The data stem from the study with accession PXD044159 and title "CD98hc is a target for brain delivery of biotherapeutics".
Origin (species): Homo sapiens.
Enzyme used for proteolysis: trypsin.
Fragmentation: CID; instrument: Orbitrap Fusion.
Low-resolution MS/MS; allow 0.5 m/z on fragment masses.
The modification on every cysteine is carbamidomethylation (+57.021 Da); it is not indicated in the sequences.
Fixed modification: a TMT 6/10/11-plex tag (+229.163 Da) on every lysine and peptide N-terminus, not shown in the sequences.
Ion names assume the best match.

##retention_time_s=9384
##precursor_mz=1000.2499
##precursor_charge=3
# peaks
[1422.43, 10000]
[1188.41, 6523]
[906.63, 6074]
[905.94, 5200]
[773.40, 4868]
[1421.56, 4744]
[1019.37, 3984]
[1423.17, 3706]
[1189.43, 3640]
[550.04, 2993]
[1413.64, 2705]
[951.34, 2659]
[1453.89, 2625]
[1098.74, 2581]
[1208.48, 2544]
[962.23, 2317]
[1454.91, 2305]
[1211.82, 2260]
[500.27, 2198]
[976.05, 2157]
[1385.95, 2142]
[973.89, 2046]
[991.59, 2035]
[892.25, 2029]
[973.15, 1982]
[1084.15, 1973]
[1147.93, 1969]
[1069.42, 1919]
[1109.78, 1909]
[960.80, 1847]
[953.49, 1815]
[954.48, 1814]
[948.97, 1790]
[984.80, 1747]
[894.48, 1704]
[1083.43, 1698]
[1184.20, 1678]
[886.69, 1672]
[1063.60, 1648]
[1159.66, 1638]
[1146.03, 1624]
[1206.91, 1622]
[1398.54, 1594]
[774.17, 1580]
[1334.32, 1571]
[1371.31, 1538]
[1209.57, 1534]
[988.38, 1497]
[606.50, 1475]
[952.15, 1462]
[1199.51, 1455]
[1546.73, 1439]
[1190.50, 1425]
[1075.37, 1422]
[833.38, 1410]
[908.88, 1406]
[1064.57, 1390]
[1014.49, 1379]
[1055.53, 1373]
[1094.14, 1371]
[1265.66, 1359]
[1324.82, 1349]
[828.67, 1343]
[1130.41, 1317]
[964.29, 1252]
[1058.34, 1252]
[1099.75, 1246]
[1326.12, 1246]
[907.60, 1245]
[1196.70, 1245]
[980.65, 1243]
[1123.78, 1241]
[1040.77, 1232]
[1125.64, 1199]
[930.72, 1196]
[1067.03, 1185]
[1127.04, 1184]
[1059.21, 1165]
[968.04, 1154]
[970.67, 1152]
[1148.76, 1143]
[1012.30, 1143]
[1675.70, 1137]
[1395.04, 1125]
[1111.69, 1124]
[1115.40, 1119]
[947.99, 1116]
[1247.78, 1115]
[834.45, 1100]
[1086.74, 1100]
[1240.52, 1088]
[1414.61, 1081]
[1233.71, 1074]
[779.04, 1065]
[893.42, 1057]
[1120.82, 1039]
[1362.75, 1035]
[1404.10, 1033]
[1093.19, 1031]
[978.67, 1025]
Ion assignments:
833.38: y6
962.23: y7
1188.41: y9
894.48: y12^2
1206.91: y18^2
500.27: b5^2
1098.74: b6
550.04: b6^2
1211.82: b7
606.50: b7^2
1324.82: b8
1453.89: b9
905.94: b10^2
1019.37: b12^2
1147.93: b14^2
773.40: b3 or y10^2
1099.75: b6+i
1189.43: y9+i
1454.91: b9+i
Suggested sequence: KGEILVIIEKPEEQWWSAR
Reliability: very strong, 99%
Elemental formula: C131[13C]12H227N30[15N]3O36 | Share of listed intensity explained: 28% | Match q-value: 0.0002 | Source protein: Crk-like protein (CRKL, P46109) | Location: 146-164 | Taxon: Homo sapiens | Neutral mass: 2997.728 Da | Residues the ladder does not order: G2-L5, P11-E12, W15-R19